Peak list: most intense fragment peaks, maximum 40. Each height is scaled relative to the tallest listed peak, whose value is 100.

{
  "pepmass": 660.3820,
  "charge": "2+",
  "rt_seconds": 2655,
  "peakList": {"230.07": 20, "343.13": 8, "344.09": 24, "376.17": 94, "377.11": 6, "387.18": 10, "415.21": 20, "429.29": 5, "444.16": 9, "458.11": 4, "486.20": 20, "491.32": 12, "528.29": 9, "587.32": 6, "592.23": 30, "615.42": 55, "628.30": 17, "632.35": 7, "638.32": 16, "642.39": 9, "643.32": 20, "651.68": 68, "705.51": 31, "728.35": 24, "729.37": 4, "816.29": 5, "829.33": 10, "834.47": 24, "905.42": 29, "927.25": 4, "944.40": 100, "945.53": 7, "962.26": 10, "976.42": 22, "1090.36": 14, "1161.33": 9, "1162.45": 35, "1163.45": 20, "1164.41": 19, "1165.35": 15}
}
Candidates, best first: {"(tmt)-NAAEITDK(tmt)": 0.99}
Modified residues: a TMT 6/10/11-plex tag on the N-terminus and a TMT 6/10/11-plex tag on K8 | Monoisotopic mass: 1318.7498 Da | Precursor error: -0.3 ppm | Precursor neutral mass: 1318.749 Da | Cleavage: one end was not made by the enzyme
Annotation:
* 944.40 = b7
* 376.17 = y1
* 651.68 = precursor-H2O^2
* 615.42 = b4
* 705.51 = y4
* 592.23 = y3
* 905.42 = y6
* 344.09 = b1
* 834.47 = y5
* 728.35 = b5
* 976.42 = y7
* 486.20 = b3
* 415.21 = b2
* 491.32 = y2
* 829.33 = b6
* 387.18 = a2
* 444.16 = y6-H2O^2
* 945.53 = b7+i
* 587.32 = a4
* 377.11 = y1+i
* 816.29 = y5-H2O
* 927.25 = b7-NH3
* 458.11 = a3
* 729.37 = b5+i

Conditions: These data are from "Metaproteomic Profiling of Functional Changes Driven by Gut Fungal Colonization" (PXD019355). The sample originates from Mus musculus. Conditions of this sample: material: jejunal tissue. The digestion used trypsin. The peptide ions were fragmented by CID; the mass spectrometer was Orbitrap Fusion Lumos. Low-resolution MS/MS; allow 0.5 m/z on fragment masses.